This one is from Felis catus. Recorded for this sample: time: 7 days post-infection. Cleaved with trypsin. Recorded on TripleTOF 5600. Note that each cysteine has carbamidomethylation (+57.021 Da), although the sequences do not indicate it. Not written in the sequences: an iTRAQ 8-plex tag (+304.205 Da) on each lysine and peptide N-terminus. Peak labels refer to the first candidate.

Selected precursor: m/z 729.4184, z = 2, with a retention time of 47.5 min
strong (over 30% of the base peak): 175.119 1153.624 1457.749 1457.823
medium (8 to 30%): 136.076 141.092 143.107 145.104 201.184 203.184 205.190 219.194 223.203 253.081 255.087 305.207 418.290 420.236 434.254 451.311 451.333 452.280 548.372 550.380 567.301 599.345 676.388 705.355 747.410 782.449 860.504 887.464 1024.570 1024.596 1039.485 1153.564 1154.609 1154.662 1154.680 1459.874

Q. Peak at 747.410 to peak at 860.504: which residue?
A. The gap is 113.094, which matches leucine or isoleucine (L/I), residue mass 113.084.

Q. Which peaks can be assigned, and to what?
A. 175.12 -> y1, 782.45 -> y6, 1024.57 -> y8, 434.25 -> b1, 676.39 -> b3, 747.41 -> b4, 860.50 -> b5, 1457.82 -> p, 136.08 -> Y immonium

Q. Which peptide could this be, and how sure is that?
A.
#1 ELEALYFLR	secure, 99%

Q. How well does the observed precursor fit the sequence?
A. Against the calculated m/z of 729.4189, the error is -0.7 ppm.